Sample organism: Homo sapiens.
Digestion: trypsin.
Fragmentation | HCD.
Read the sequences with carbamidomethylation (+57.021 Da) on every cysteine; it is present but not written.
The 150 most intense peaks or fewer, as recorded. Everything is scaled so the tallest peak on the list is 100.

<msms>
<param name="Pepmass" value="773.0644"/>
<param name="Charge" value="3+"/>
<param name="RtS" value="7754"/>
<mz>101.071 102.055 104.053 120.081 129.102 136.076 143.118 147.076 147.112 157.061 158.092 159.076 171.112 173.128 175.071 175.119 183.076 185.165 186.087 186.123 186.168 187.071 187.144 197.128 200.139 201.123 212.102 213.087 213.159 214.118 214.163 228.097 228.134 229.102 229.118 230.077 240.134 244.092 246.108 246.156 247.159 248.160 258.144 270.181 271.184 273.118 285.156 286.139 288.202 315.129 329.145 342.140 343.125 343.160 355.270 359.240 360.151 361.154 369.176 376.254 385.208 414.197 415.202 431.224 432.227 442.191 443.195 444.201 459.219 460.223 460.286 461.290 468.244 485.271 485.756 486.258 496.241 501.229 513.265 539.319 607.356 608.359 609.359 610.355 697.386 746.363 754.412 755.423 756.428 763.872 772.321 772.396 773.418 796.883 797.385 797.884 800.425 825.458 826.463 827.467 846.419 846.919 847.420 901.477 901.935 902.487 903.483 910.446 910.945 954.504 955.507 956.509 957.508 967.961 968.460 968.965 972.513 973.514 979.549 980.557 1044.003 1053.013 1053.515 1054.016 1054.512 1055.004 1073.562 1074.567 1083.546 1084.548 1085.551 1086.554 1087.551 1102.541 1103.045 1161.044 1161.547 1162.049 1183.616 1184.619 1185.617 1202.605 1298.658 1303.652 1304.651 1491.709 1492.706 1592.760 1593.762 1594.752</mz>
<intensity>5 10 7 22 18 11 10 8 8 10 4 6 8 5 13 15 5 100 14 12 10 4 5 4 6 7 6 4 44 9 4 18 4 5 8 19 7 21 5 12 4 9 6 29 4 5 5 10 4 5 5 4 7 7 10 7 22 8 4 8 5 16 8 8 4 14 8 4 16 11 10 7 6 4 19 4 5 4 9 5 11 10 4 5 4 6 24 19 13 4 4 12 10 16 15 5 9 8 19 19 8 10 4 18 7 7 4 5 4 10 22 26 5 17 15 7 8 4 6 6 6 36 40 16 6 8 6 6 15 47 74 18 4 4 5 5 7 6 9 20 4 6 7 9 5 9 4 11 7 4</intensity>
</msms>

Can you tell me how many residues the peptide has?
Residues: 22.

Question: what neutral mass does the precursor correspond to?
Evaluating 3 × (m/z − 1.00728) gives 2316.171 Da.

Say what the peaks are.
y1 +K at 147.112, y2 +T at 248.160, y3 +K at 376.254, y4 +Y at 539.319, y5 +A at 610.355, y6 +S at 697.386, y7 +G at 754.412, y8 +F at 901.477, y9 +A at 972.513, y10 +T at 1073.562, y11 +E at 1202.605, y12 +T at 1303.652, y14 +GM at 1491.709, y14²⁺ at 746.363, y15 +T at 1592.760, y15²⁺ at 796.883, y16²⁺ +V at 846.419, y17²⁺ +Q at 910.446, y18²⁺ +D at 967.961, y20²⁺ +GL at 1053.013, y21²⁺ +V at 1102.541, b2 +IV at 213.159, b3 +G at 270.181, b8 at 826.463, y1-H2O at 129.102, y9-H2O at 954.504, y17-NH3²⁺ at 901.935, y20-H2O²⁺ at 1044.003, a2 at 185.165, internal GL-CO at 143.118, internal TG at 159.076, internal GL at 171.112, internal VT-CO at 173.128, internal QV-CO at 200.139, internal VT at 201.123, internal QV at 228.134, internal LD at 229.118, internal VTG-H2O at 240.134, internal DQ at 244.092, internal VTG at 258.144, internal GLD at 286.139, internal DQV at 343.160, internal VGLD at 385.208, internal GLDQ at 414.197, immonium Q at 101.071, immonium E at 102.055, immonium M at 104.053, immonium F at 120.081, immonium Y at 136.076, a2 isotope at 186.168, b2 isotope at 214.163, b3 isotope at 271.184, internal GLDQ isotope at 415.202, y15²⁺ isotope at 797.385, y15²⁺ 2nd isotope at 797.884, b8 isotope at 827.467, y16²⁺ isotope at 846.919, y16²⁺ 2nd isotope at 847.420, y8 isotope at 902.487, y8 2nd isotope at 903.483, y17²⁺ isotope at 910.945, y18²⁺ isotope at 968.460, y18²⁺ 2nd isotope at 968.965, y9 isotope at 973.514, y20²⁺ isotope at 1053.515, y20²⁺ 2nd isotope at 1054.016, y20²⁺ 3rd isotope at 1054.512, y10 isotope at 1074.567, y21²⁺ isotope at 1103.045, y12 isotope at 1304.651, y14 isotope at 1492.706, y15 isotope at 1593.762, y15 2nd isotope at 1594.752

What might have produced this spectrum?
* IVGLDQVTGMTETAFGSAYKTK (confidence 99%)

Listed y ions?
y1, y2, y3, y4, y5, y6, y7, y8, y9, y10, y11, y12, y14, y15, y16, y17, y18, y20 and y21.

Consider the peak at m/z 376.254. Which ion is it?
You are looking at y3 at m/z 376.254, which corresponds to the last 3 residues (KTK), charge 1+.

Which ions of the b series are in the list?
b2, b3 and b8.

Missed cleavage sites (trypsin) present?
Missed after K20; count 1.